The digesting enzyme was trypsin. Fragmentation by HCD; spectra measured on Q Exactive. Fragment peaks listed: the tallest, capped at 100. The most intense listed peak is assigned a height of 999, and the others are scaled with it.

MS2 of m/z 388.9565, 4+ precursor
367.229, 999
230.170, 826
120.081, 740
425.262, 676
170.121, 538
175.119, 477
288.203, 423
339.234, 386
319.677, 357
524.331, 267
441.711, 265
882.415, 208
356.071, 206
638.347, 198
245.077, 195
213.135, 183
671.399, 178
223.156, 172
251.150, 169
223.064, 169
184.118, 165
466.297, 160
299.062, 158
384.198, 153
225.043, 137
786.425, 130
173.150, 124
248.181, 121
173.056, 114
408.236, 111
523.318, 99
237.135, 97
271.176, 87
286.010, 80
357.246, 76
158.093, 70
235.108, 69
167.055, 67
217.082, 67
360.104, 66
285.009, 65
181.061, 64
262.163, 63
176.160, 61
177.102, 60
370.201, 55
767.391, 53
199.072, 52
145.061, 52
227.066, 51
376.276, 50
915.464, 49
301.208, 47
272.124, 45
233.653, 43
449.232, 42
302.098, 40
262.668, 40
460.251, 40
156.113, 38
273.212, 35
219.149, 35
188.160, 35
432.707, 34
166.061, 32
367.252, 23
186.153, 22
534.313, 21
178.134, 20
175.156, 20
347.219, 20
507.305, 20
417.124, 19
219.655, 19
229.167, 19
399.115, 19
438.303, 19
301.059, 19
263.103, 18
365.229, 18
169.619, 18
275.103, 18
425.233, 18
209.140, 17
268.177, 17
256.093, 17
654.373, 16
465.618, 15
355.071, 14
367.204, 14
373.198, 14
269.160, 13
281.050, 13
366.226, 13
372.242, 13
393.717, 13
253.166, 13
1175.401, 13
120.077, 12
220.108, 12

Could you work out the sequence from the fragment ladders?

The precursor appears at m/z 388.9565 with charge 4+; its neutral mass is 1551.797 Da.

From the C-terminus, the y series, with water plus one proton (19.018) as its origin:
y1 175.119: +156.101 = R
y2 288.203: +113.084 = L/I
y3 425.262: +137.059 = H
y4 524.331: +99.069 = V
y5 671.399: +147.068 = F
y6 786.425: +115.026 = D
y7 915.464: +129.039 = E
From the end of the y ladder to the whole peptide (MH+): 637.34 = residues left unassigned

From a start of one proton (1.007), the b ions read from the N-terminal end:
b1 367.229: +366.222 = H with the terminal +229.16
b2 466.297: +99.068 = V
b3 523.318: +57.021 = G
b4 638.347: +115.029 = D
b5 767.391: +129.044 = E
b6 882.415: +115.024 = D

The matched peptide is (tmt)-HVGDEDFVHLR, calculated mass 1551.800 Da. The steps do not tell L from I, so the letters chosen there are not shown by the ladders.

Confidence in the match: 0.99
Fragment ions: Imm-F = 120.08, int. GD-CO = 145.06, y1-NH3 = 158.09, int. GD = 173.06, y1 = 175.12, b1 2+ = 184.12, int. VH-CO = 209.14, y3 2+ = 213.14, int. DE-CO = 217.08, int. HL-CO = 223.16, int. DE-H2O = 227.07, cleaved tag = 230.17, b2 2+ = 233.65, int. DF-CO = 235.11, int. VH = 237.14, int. DE = 245.08, int. HL = 251.15, b3 2+ = 262.16, y4 2+ = 262.67, int. DF = 263.10, y2-NH3 = 271.18, int. VGD = 272.12, y2 = 288.20, int. GDE = 302.10, b4 2+ = 319.68, a1 = 339.23, int. DED = 360.10, b1 = 367.23, b5 2+ = 384.20, y6 2+ = 393.72, y3-NH3 = 408.24, int. GDED = 417.12, y3 = 425.26, b6-H2O 2+ = 432.71, a2 = 438.30, b6 2+ = 441.71, y7-H2O 2+ = 449.23, b2 = 466.30, y4-NH3 = 507.31, b3 = 523.32, y4 = 524.33, b4 = 638.35, y5-NH3 = 654.37, y5 = 671.40, b5 = 767.39, y6 = 786.43, b6 = 882.42, y7 = 915.46